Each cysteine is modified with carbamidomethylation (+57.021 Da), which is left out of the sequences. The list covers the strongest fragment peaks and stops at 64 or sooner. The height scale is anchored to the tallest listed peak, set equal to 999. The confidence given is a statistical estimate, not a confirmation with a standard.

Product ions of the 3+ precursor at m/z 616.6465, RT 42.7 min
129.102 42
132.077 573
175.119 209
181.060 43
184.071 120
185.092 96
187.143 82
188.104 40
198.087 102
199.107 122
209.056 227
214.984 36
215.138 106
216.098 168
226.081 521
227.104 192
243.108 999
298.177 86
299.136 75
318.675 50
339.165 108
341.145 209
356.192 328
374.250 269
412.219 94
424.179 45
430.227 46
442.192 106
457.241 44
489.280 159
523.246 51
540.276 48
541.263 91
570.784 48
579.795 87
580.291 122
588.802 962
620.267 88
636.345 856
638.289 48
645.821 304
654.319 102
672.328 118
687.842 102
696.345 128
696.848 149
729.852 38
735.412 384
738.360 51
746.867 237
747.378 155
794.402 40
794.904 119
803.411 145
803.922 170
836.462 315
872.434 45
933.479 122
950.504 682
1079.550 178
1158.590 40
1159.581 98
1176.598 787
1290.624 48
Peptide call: NQLTTNPENTVFDAKR (prob. 99%)
Modified residues: none
Chemical formula: C78H126N24O28
Calculated mass: 1846.9173 Da
Precursor mass error: +0.2 ppm
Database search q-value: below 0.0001
From protein: Delta-aminolevulinic acid dehydratase (100120866, A0A7M7G5S9)
Location: 389-404
Neutral mass: 1846.918 Da
Order taken from the database: N1-Q2, A14-K15
Peak labels: [(243.108, "b2"), (588.802, "y10(2+)"), (636.345, "y5"), (1176.598, "y10"), (950.504, "y8"), (226.081, "b2-17"), (735.412, "y6"), (356.192, "b3"), (836.462, "y7"), (645.821, "y11(2+)"), (374.250, "y3"), (746.867, "y13(2+)"), (341.145, "internal-NPE"), (175.119, "y1"), (227.104, "internal-PE"), (1079.550, "y9"), (216.098, "internal-TN"), (489.280, "y4"), (696.848, "y12(2+) isotope"), (803.411, "y14(2+)"), (696.345, "y12(2+)"), (199.107, "internal-PE-28"), (580.291, "y10-17(2+)"), (933.479, "y8-17"), (794.904, "y14-17(2+)"), (672.328, "b6"), (339.165, "b3-17"), (442.192, "internal-TNPE"), (215.138, "internal-LT"), (654.319, "b6-18"), (687.842, "y12-17(2+)"), (198.087, "internal-TN-18"), (1159.581, "y10-17"), (541.263, "b5-17"), (579.795, "y10-18(2+)"), (187.143, "internal-LT-28"), (738.360, "y13-17(2+)"), (318.675, "y5(2+)"), (540.276, "y9(2+)"), (430.227, "internal-LTTN"), (457.241, "b4"), (188.104, "internal-TN-28"), (794.402, "y14-18(2+)"), (1158.590, "y10-18")]

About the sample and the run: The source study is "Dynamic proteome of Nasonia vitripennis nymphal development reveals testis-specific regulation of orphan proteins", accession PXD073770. The biological source of the sample is Nasonia vitripennis. The digest was prepared with trypsin. The mass spectrometer was Q Exactive HF.